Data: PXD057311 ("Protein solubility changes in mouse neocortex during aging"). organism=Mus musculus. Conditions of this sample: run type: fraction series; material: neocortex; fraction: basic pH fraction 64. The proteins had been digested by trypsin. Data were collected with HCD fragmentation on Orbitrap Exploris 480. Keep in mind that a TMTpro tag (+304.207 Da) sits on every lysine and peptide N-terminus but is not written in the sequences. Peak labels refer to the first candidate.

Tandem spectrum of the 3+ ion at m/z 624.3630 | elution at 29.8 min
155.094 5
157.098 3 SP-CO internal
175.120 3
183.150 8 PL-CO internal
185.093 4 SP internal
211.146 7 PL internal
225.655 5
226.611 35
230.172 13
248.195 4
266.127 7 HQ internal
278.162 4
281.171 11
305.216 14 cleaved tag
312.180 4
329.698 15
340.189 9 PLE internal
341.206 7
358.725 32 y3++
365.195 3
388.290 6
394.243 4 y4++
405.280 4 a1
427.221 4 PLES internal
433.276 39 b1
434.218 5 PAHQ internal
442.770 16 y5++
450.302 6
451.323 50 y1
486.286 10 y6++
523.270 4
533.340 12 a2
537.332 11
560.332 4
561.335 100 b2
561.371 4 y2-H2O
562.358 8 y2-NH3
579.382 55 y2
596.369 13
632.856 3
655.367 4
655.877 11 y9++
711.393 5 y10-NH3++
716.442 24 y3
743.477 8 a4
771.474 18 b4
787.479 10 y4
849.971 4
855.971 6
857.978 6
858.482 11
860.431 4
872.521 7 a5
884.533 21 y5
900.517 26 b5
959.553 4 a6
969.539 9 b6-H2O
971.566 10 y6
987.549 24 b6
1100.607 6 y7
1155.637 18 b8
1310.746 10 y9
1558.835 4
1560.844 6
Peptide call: QQPLESPAHQK, probability 0.99
Modifications: only the fixed ones
Calculated monoisotopic mass: 1870.0558 Da
Precursor error: +6.1 ppm
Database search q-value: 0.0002
Residues the ladder does not order: P3-L4